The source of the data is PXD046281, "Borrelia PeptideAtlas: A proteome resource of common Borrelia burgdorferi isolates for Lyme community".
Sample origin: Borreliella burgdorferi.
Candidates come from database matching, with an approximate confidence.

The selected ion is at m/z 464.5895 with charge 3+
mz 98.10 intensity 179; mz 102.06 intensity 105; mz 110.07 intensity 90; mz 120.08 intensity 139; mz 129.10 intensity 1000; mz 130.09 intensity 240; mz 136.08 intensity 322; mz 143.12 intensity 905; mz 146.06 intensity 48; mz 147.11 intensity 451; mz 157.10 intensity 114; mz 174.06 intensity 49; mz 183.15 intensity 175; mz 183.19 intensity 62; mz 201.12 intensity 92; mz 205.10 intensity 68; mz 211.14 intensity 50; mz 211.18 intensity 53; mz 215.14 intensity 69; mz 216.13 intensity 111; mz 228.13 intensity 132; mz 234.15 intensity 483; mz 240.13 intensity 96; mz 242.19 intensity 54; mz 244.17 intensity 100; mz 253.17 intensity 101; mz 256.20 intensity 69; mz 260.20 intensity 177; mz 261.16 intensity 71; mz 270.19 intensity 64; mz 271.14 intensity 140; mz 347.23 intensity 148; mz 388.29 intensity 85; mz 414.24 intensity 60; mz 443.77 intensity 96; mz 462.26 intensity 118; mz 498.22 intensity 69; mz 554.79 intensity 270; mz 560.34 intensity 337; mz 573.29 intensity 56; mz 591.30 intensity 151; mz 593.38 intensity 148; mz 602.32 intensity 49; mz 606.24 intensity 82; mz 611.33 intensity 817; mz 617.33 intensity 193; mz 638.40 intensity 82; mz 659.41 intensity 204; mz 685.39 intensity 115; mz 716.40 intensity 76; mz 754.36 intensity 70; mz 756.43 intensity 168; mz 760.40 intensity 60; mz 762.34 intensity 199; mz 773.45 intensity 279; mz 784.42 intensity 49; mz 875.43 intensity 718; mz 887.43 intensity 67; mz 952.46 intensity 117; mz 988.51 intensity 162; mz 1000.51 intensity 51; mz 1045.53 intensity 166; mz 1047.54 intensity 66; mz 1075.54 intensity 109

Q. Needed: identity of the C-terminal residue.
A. K, that is, lysine.

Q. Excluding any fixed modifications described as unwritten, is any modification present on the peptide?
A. Yes, the peptide has acetylation on the N-terminus and carbamidomethylation on C1.

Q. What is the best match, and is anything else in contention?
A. (ac)-C(cam)KSESKLLGLSK (confident)

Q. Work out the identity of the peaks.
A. 102.06 is imm. E, 129.10 is y1-H2O, 130.09 is y1-NH3, 147.11 is y1, 216.13 is y2-H2O, 234.15 is y2, 347.23 is y3, 762.34 is b6, 875.43 is b7, 988.51 is b8, 1045.53 is b9